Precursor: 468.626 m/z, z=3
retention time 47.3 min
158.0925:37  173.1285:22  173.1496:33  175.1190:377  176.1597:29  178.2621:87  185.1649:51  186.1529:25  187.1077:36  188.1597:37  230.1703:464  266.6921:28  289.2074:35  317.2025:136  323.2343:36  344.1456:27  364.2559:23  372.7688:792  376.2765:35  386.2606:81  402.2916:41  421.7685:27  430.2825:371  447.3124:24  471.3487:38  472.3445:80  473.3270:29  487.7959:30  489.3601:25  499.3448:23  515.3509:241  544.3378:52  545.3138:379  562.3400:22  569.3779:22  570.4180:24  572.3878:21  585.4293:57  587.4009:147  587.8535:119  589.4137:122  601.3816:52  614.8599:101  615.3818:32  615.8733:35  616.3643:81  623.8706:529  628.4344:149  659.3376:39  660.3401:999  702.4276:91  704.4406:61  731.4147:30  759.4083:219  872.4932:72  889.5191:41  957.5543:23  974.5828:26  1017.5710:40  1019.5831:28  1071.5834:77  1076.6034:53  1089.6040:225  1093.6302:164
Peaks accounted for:
| m/z | ion |
|---|---|
| 175.1190 | y1 +R |
| 266.6921 | y2++ +K[+229.1629] |
| 323.2343 | y3++ +I |
| 372.7688 | y4++ +V |
| 974.5828 | y6 +DD |
| 487.7959 | y6++ |
| 544.3378 | y7++ +L |
| 317.2025 | b1 +[+229.1629]-S |
| 430.2825 | b2 +L |
| 545.3138 | b3 +D |
| 660.3401 | b4 +D |
| 759.4083 | b5 +V |
| 872.4932 | b6 +I |
| 615.3818 | b7++ +K[+229.1629] |
| 158.0925 | y1-NH3 |
| 515.3509 | y2-NH3 |
| 628.4344 | y3-NH3 |
| 364.2559 | y4-NH3++ |
| 421.7685 | y5-NH3++ |
| 957.5543 | y6-NH3 |
| 289.2074 | a1 |
| 402.2916 | a2 |
| 731.4147 | a5 |
| 344.1456 | LDD internal |
| 471.3487 | IK[+229.1629] internal |
| 570.4180 | VIK[+229.1629] internal |
| 230.1703 | whole tag |
Sequence: [+229.1629]-SLDDVIK[+229.1629]R
Probability: 50%
Could also be: [+229.1629]-SIDDVIK[+229.1629]R (50%)

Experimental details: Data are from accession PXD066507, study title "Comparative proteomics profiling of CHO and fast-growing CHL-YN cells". Sample species: Cricetulus griseus. Sample details: tmt channels: CHO-K1-IgG cells, CHL-YN-IgG cells, lung tissue (triplicates); fraction: 12. The enzyme used for digestion was trypsin. The mass spectrometer used was Orbitrap Fusion Lumos, with HCD as the fragmentation method.